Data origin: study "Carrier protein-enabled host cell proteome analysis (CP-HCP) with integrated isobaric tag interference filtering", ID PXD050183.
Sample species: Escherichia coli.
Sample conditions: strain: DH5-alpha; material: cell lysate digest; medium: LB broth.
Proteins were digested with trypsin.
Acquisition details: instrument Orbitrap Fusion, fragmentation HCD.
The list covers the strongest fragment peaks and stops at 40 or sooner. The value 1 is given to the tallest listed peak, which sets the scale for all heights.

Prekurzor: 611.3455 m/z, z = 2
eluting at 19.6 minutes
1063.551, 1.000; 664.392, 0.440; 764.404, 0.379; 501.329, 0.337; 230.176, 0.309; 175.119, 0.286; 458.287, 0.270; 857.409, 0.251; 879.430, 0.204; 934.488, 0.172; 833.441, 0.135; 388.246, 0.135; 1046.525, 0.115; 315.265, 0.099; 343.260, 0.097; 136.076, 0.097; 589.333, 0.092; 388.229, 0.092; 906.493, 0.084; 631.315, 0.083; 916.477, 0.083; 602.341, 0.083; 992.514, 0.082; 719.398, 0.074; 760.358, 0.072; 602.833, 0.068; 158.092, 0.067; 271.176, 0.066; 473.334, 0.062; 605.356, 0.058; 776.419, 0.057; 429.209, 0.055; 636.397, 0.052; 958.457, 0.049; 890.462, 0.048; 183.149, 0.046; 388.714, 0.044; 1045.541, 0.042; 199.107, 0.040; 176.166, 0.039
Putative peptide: [TMT6plex]-IDFNGGTLR (99%)
Elemental formula: C51[13C]4H89N14[15N]O16
Precursor error: +3.9 ppm
Share of listed intensity explained: 39%
Bonds covered: 8 of 8
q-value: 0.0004
Taxon: Escherichia coli
Precursor neutral mass: 1220.676 Da
Order not fixed by the main ion series: none
Peak assignments: y1 = 175.119; y7 = 764.404; y8 = 879.430; b1 = 343.260; b2 = 458.287; b3 = 605.356; b4 = 719.398; b5 = 776.419; b6 = 833.441; b7 = 934.488; y1-NH3 = 158.092; y2-NH3 = 271.176; b7-H2O = 916.477; a1 = 315.265; a7 = 906.493; prec-H2O++ = 602.341; prec-NH3++ = 602.833